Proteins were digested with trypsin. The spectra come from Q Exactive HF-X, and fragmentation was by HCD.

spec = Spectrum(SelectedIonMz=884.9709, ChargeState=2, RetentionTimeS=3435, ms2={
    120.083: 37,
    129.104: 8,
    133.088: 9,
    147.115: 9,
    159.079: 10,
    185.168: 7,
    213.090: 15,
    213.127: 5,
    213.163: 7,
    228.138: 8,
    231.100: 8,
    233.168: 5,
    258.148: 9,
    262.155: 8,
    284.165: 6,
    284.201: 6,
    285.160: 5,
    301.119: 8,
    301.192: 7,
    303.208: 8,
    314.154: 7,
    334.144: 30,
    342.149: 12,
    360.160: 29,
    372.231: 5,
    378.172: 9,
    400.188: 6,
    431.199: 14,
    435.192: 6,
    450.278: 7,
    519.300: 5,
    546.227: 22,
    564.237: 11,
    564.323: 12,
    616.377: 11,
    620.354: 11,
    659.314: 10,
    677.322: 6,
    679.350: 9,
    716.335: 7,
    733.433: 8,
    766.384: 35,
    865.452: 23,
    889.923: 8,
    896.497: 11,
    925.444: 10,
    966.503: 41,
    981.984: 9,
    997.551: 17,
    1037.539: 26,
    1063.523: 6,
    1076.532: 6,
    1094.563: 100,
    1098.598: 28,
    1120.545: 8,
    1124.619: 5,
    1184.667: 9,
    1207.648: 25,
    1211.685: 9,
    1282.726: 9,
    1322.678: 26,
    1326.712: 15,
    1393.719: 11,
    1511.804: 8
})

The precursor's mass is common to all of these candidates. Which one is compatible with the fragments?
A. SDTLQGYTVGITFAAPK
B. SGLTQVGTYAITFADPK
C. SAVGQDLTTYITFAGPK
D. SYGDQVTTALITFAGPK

C, sequence SAVGQDLTTYITFAGPK. The b and y ions that match come to 1 for A, 3 for B, 13 for C and 5 for D.

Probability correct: 0.99
Marked peaks:
imm. F	120.083
y1-H2O	129.104
y1	147.115
b2	159.079
int AVG	228.138
b3	258.148
y3-NH3	284.165
int VGQ	285.160
int GQD	301.119
y3	301.192
y4	372.231
int VGQD	400.188
y5	519.300
y6	620.354
y7	733.433
y8	896.497
y9	997.551
y10	1098.598
y11	1211.685
y12	1326.712
y14	1511.804
Probably co-isolated: ETFADLGATVSDNFGVK (2+, m/z 885.94): b2 231.100, y3 303.208, b3 378.172, y4 450.278, b5 564.237, y5 564.323, b6 677.322, y6 679.350, y7 766.384, y8 865.452, y9 966.503, y10 1037.539, y11 1094.563, y12 1207.648, y13 1322.678, y14 1393.719